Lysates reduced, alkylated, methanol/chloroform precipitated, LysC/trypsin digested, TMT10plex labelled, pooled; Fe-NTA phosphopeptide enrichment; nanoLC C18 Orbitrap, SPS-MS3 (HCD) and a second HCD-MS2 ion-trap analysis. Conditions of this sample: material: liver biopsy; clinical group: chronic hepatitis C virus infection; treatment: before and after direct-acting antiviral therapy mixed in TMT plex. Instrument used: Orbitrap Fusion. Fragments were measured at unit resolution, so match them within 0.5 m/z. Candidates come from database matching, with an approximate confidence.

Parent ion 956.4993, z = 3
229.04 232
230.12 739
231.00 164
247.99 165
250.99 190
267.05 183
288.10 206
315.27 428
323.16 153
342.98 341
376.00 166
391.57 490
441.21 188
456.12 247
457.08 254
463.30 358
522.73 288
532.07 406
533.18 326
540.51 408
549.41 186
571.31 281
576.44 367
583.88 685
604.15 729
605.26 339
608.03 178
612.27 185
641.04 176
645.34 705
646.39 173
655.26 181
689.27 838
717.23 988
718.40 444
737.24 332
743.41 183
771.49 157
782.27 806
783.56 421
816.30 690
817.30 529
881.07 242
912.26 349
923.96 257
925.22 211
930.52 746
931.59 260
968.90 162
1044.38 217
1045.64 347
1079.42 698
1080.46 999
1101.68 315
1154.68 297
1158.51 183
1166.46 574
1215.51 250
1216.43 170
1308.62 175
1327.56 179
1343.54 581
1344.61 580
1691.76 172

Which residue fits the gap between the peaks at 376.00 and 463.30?
Taking the difference yields 87.30, in agreement with serine (S), residue mass 87.03.

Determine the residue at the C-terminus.
Lysine, i.e. K.

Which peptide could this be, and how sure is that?
[TMT6plex]-INFLVNNGGGQFLSPAEHIS[Phospho]SK[TMT6plex] - probable; [TMT6plex]-INFLVNNGGGQFLSPAEHISS[Phospho]K[TMT6plex] - unlikely

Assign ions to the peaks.
b2^2 (229.04), y4-98^2 (323.16), b1 (342.98), y1 (376.00), y6-98^2 (456.12), b2 (457.08), y2 (463.30), b7^2 (522.73), y3-98 (532.07), y7^2 or y8-98^2 (540.51), b3 (604.15), b3 isotope (605.26), y3-18 (612.27), y4-98 (645.34), y4-98 isotope (646.39), y10^2 or a4 (689.27), b4 (717.23), b4 isotope (718.40), y4 (743.41), y5-98 (782.27), b5 (816.30), y15^2 (912.26), parent-98^3 (923.96), b7 (1044.38), y8-98 (1079.42), y7 (1080.46), b8 (1101.68), b9 (1158.51), y9-98 (1166.46), b10 (1215.51), b10 isotope (1216.43), b11 (1343.54), b11 isotope (1344.61), y13-18 (1691.76)